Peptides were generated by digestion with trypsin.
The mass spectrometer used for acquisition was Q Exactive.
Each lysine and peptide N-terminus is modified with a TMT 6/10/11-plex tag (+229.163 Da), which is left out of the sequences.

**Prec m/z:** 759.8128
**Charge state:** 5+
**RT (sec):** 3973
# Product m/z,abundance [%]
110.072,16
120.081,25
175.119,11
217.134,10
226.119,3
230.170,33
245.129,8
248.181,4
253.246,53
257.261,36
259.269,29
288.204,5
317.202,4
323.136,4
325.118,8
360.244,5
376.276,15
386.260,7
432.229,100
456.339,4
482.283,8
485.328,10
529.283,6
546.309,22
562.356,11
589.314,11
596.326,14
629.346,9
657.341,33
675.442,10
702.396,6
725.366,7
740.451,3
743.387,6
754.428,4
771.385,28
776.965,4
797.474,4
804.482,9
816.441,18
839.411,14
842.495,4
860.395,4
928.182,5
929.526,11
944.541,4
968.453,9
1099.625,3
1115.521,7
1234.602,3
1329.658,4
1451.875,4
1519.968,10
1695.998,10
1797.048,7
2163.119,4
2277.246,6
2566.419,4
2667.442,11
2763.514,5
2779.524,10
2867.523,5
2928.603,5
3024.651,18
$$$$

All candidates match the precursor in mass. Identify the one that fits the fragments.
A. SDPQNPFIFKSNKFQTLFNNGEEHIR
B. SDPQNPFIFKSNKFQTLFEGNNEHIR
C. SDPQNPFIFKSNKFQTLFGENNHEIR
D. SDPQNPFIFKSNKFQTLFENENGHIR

Answer: D, SDPQNPFIFKSNKFQTLFENENGHIR. A count of matched b and y ions gives 13 for A, 14 for B, 13 for C and 17 for D.

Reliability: 99%
Identified fragments: b2 at 432.229, b4 at 657.341, whole tag at 230.170, b5 at 771.385, Imm-F at 120.081, y21 at 3024.651, Imm-H at 110.072, y7 at 839.411, y5 at 596.326, y1 at 175.119, y18 at 2667.442, int. PF-CO at 217.134, y8 at 968.453, a4 at 629.346, y4 at 482.283, int. PF at 245.129, y9 at 1115.521, y6 at 725.366, b3 at 529.283, a5 at 743.387, y2 at 288.204, y19-NH3 at 2763.514, b1 at 317.202, y11 at 1329.658, y16 at 2163.119, int. PQ at 226.119
Further peaks fit a co-eluting peptide: GVVPASGFSFSAHEIWK [z=3] - y1 at 376.276, b2 at 386.260, b3 at 485.328, y2 at 562.356, y3 at 675.442, b6 at 740.451, b7 at 797.474, y4 at 804.482, b8 at 944.541